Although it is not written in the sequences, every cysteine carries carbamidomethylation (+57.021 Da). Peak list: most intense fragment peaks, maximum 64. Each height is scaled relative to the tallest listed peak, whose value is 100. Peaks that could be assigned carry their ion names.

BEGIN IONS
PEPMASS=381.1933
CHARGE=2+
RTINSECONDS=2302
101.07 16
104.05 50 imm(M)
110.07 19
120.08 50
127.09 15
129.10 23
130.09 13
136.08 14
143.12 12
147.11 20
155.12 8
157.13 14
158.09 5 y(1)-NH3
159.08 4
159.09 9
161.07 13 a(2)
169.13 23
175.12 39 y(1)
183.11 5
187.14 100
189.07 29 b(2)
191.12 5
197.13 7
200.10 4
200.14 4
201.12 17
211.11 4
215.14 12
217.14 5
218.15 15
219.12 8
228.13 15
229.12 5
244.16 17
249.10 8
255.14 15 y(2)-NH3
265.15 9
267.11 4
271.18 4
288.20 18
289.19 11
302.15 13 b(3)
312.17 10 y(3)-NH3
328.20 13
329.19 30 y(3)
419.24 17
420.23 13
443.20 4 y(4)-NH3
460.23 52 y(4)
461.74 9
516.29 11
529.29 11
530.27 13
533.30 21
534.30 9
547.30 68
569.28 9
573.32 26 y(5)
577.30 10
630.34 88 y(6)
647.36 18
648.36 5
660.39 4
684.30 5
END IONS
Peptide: MGLMGPR
How sure: 98%
Modifications: none; Elemental formula: C31H56N10O8S2; Calculated mass: 760.3724 Da; Bond coverage: 5 of 6; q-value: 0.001; Taxon: Homo sapiens; Order not fixed by the main ion series: G5-P6

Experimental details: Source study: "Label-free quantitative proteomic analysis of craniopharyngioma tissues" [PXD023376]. The biological material was derived from Homo sapiens. Sample details: material: tumor tissue; clinical group: papillary craniopharyngioma. Digestion of the proteins employed trypsin. Precursors were fragmented using HCD; instrument: Q Exactive Plus.